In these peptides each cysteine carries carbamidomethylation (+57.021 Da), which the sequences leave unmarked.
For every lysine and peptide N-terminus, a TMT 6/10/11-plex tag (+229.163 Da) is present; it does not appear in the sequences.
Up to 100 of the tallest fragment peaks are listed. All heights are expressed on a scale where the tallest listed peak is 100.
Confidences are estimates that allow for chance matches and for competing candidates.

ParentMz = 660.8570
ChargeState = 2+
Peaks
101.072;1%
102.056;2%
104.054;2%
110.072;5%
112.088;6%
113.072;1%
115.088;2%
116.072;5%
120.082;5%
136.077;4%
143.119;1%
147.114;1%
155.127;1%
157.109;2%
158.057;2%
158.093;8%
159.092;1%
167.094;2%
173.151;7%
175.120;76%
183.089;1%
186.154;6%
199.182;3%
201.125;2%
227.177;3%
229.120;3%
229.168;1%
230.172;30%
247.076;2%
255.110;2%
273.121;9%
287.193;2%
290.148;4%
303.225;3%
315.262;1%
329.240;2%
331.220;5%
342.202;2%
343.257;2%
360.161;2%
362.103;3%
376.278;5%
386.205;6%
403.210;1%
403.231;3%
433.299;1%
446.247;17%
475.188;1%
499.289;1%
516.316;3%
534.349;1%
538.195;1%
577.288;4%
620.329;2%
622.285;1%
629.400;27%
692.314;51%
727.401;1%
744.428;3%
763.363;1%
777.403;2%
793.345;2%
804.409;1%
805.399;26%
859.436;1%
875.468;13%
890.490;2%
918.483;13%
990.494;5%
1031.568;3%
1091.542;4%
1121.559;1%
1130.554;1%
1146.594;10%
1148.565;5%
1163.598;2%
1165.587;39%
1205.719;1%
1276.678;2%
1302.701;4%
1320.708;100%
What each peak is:
175.120	y1
290.148	y2
403.231	y3
516.316	y4
629.400	y5
744.428	y6
875.468	y7
990.494	y8
331.220	b1
446.247	b2
577.288	b3
692.314	b4
805.399	b5
918.483	b6
1031.568	b7
1146.594	b8
157.109	y1-H2O
158.093	y1-NH3
273.121	y2-NH3
386.205	y3-NH3
499.289	y4-NH3
727.401	y6-NH3
303.225	a1
777.403	a5
890.490	a6
1320.708	precursor
199.182	int(II-CO)
201.125	int(DI-CO)
227.177	int(II)
229.120	int(DI)
247.076	int(DM)
342.202	int(DII)
360.161	int(MDI)
362.103	int(DMD)
475.188	int(DMDI)
104.054	imm(M)
112.088	imm(R-NH3)
230.172	whole tag
Candidate sequences:
#1 TDMDIILDR (99%)
Theoretical neutral mass: 1319.6958 Da | Error: +2.8 ppm | Explained intensity: 77% | Cleavages seen: 8 of 8 | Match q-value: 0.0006 | Precursor neutral mass: 1319.699 Da | Termini: one end was not made by the enzyme

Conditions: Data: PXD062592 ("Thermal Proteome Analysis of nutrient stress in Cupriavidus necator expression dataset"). Source organism: Cupriavidus necator H16. Experimental condition: strain: H16; material: cells. Digested with trypsin. Spectra from Q Exactive. Note that fragments of known charge are reported as if singly charged.